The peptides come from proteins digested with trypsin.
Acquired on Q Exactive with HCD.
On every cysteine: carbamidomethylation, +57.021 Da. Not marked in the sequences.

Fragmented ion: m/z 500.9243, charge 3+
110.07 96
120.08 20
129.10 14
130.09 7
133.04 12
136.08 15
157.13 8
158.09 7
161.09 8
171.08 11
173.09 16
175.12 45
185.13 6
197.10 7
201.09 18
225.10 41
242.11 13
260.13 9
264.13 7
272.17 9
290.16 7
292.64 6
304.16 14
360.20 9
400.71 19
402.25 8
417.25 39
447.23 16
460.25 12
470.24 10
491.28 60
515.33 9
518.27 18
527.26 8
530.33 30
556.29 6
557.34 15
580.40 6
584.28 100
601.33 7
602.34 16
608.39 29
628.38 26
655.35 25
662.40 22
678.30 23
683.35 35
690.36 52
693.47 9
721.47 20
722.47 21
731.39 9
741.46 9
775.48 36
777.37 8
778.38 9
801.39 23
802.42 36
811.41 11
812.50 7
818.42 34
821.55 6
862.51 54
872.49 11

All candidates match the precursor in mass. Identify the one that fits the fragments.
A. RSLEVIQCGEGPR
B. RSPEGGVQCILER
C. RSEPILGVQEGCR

B

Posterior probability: 99%
Annotation: 133.04 = imm. C(cam), 158.09 = y1-NH3+, 175.12 = y1+, 264.13 = b5++, 292.64 = b6++, 304.16 = y2+, 400.71 = y6-H2O++, 417.25 = y3+, 470.24 = b4+, 527.26 = b5+, 530.33 = y4+, 556.29 = a6+, 584.28 = b6+, 655.35 = a7+, 683.35 = b7+, 690.36 = y5+, 801.39 = y6-NH3+, 811.41 = b8+, 818.42 = y6+